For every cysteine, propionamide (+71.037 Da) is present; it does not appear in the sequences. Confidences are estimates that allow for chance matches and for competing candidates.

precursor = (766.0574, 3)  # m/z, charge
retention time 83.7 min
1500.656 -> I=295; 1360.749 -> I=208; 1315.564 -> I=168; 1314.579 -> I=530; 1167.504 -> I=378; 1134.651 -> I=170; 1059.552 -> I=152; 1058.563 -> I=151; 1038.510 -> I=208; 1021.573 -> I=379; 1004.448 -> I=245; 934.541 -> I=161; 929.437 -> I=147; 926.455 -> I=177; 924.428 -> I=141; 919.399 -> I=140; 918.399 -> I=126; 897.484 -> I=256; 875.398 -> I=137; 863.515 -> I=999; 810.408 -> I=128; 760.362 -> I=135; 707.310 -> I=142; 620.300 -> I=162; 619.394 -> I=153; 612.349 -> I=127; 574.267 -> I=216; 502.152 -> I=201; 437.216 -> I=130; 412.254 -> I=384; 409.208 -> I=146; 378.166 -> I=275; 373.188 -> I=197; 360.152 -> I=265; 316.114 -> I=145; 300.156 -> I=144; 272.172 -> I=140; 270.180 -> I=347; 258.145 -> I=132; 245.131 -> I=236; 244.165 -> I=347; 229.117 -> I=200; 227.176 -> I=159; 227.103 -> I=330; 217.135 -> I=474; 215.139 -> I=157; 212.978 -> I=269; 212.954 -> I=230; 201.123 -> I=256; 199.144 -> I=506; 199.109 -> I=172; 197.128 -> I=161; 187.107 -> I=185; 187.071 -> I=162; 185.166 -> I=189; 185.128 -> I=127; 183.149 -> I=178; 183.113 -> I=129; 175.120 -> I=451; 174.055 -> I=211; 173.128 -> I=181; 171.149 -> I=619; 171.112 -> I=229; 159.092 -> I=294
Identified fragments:
mz,ion
863.515,y7
175.120,y1
1021.573,y9
1360.749,y12
1134.651,y10
934.541,y8
619.394,y5
707.310,b6
919.399,b8-H2O isotope
918.399,b8-H2O
First choice: QSQTDFQTPELSAPFALFLR
Confidence: fairly high
Theoretical neutral mass: 2295.1535 Da | Share of listed intensity explained: 19% | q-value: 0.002 | From protein: Inositol polyphosphate 5-phosphatase K (INPP5K, A0AAF6DM76) | Protein positions: 279-298 | Measured neutral mass: 2295.150 Da | Order taken from the database: Q1-F6, Q7-T8, P9-E10, P14-F15, A16-L19
Looks chimeric with: VVAVDAELSVFYEDSVHFDR (3+, m/z 766.37): b2 199.144, b3 270.180, y3 437.216, y4 574.267, y7 875.398, y9 1167.504

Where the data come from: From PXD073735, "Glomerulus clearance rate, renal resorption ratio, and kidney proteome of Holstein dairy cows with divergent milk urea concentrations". Sample source (organism): Bos taurus. The proteins had been digested by trypsin. Instrument | Q Exactive HF.